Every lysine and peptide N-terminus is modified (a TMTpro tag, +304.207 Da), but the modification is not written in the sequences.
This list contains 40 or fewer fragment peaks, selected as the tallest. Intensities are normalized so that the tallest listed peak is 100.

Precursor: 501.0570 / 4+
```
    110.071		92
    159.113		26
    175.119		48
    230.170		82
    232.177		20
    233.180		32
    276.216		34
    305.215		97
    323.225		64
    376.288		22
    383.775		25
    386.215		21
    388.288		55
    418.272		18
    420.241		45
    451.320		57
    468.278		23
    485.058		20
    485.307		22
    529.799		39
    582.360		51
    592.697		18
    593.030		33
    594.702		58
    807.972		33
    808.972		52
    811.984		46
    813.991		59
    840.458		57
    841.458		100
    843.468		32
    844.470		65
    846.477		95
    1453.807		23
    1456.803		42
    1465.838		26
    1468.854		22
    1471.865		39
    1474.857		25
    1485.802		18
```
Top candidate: M[+15.9949]KLPGRENK
Chance of being right: 0.60
Could also be: none
Fragment ions: 305.215 (cleaved tag), 451.320 (y1), 485.058 (parent-CH4SO 4+), 485.307 (parent-CH4SO 4+ isotope)

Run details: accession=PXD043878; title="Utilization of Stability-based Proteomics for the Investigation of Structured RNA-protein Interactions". The sample was obtained from Homo sapiens. Sample conditions: strain: LNCaP; material: nuclear lysate. Proteins were cut into peptides with trypsin. How were the spectra acquired? On Orbitrap Exploris 480, using HCD.